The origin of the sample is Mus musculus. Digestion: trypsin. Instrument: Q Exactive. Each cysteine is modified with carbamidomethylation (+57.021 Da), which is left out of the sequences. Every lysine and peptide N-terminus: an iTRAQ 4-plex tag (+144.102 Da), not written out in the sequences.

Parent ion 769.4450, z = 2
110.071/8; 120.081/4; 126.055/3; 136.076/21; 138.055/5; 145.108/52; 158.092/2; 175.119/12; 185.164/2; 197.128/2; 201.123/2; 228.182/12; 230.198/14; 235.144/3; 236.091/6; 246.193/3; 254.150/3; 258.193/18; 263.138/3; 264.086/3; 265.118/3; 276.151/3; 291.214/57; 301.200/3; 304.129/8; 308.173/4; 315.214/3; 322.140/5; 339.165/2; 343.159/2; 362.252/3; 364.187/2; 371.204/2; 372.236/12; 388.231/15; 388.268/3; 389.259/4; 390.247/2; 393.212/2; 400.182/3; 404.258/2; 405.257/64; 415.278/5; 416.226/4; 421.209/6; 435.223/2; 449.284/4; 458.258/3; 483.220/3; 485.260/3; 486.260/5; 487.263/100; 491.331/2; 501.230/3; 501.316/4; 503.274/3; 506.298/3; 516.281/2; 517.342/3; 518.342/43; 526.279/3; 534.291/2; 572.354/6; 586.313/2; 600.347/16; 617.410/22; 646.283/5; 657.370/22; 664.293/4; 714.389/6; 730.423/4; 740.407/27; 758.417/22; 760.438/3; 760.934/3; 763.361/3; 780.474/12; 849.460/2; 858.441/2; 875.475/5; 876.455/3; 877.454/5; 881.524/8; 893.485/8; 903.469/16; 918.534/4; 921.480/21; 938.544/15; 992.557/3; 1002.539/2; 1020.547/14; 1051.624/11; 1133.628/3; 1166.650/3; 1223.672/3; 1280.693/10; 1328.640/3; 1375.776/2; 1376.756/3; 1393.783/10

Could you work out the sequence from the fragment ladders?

Taking the precursor at m/z 769.4450 with its charge of 2+, we get a neutral mass of 1536.875 Da.

y ladder, starting at 19.018 for water plus a proton, read from the C-terminus:
y1 291.214: +272.196 = K(+144.10)
y2 405.257: +114.043 = N
y3 518.342: +113.085 = L/I
y4 617.410: +99.068 = V
y5 780.474: +163.064 = Y
y6 881.524: +101.050 = T
y7 938.544: +57.020 = G
y8 1051.624: +113.080 = L/I
y9 1166.650: +115.026 = D
y10 1223.672: +57.022 = G
y11 1280.693: +57.021 = G
Remaining mass between the last y ion and MH+: 257.19 = L/I with the terminal +144.10

Series: b; read from: N-terminus; start: a proton (1.007):
b1 258.193: +257.186 = L/I with the terminal +144.10
b2 315.214: +57.021 = G
b3 372.236: +57.022 = G
b4 487.263: +115.027 = D
b5 600.347: +113.084 = L/I
b6 657.370: +57.023 = G
b7 758.417: +101.047 = T
b8 921.480: +163.063 = Y
b9 1020.547: +99.067 = V
b10 1133.628: +113.081 = L/I
Final b -> MH+ less water: 386.24 = possibly K(+144.10) + N (order not shown)

The peptide in the match is LGGDLGTYVINK, at 1536.876 Da by calculation. These steps cannot tell L from I.

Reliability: 0.99
Annotation: 291.214 is y1 | 405.257 is y2 | 518.342 is y3 | 617.410 is y4 | 780.474 is y5 | 881.524 is y6 | 938.544 is y7 | 1051.624 is y8 | 1166.650 is y9 | 1223.672 is y10 | 1280.693 is y11 | 258.193 is b1 | 315.214 is b2 | 372.236 is b3 | 487.263 is b4 | 600.347 is b5 | 657.370 is b6 | 758.417 is b7 | 921.480 is b8 | 1020.547 is b9 | 1133.628 is b10 | 388.231 is y2-NH3 | 501.316 is y3-NH3 | 740.407 is b7-H2O | 903.469 is b8-H2O | 1002.539 is b9-H2O | 230.198 is a1 | 572.354 is a5 | 730.423 is a7 | 893.485 is a8 | 992.557 is a9 | 760.438 is p-H2O^2 | 760.934 is p-NH3^2 | 235.144 is int(YV-CO) | 263.138 is int(YV) | 265.118 is int(TY) | 304.129 is int(GTY-H2O) | 322.140 is int(GTY) | 343.159 is int(GGDL) | 364.187 is int(TYV) | 421.209 is int(GTYV) | 435.223 is int(LGTY) | 136.076 is Y immonium | 145.108 is whole tag